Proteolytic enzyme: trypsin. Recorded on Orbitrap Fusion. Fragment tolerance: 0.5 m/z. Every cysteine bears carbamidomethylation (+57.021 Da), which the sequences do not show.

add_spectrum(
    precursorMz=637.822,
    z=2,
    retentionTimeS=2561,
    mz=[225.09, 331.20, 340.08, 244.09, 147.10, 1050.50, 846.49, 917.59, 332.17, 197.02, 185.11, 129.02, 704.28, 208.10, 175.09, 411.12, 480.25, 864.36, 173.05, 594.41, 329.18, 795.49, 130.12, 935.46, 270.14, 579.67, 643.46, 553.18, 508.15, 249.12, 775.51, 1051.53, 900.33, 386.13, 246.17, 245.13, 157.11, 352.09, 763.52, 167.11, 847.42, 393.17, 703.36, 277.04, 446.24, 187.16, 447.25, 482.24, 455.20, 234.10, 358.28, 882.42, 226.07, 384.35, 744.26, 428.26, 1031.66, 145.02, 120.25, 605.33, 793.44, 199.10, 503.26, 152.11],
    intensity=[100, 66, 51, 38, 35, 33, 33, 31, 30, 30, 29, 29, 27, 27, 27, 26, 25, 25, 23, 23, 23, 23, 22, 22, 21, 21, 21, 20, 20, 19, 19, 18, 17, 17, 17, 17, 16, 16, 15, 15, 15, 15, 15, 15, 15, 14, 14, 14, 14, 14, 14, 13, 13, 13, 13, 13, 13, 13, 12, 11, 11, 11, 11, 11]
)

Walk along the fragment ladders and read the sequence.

The precursor ion at m/z 637.822 carries charge 2+, so its neutral mass is 1273.629 Da.

In the y series, reading runs from the C-terminus and begins at water plus a proton (19.018):
y1 147.10: +128.08 = K/Q
y2 246.17: +99.07 = V
y3 393.17: +147.00 = F
y4 480.25: +87.08 = S
y(n) 793.44: +313.19 = an unresolved gap
y(n) 935.46: +142.02 = maybe A + A
y(n) 1050.50: +115.04 = D
Between the last y ion and the whole peptide (MH+): 224.14 = a gap (could be H + S, in either order)

b-ion ladder, read starting at the N-terminus, from a single proton (1.007):
b2 225.09: +224.08 = a gap (could be H + S, in either order)
b3 340.08: +114.99 = D
b4 411.12: +71.04 = A
b5 482.24: +71.12 = A
b6 553.18: +70.94 = A
b(n) 882.42: +329.24 = an unresolved gap
The whole peptide (MH+ - H2O) lies 374.21 above the last b ion, matching an unresolved gap

From b 553.18, y 480.25 and the neutral mass: 242.21 = a gap (could be E + L/I, or K/Q + N, in either order)

These steps get as far as [gap 224.08]DAAA[gap 242.21]SFV(K/Q), leaving the gaps open.

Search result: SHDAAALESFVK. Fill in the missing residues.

SH weighs 224.091, for the gap of 224.08.
LE weighs 242.127, for the gap of 242.21.
Whole peptide: calculated 1273.630 Da, measured 1273.629.

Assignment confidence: almost certain, 99%
Assignments: {"225.09": "b2", "340.08": "b3", "147.10": "y1", "1050.50": "y10", "197.02": "a2", "129.02": "y1-H2O", "411.12": "b4", "480.25": "y4", "864.36": "y8 or b9-H2O", "594.41": "y11^2", "935.46": "y9", "553.18": "b6", "1051.53": "y10 M+1", "246.17": "y2", "393.17": "y3", "482.24": "b5", "882.42": "b9", "793.44": "y7"}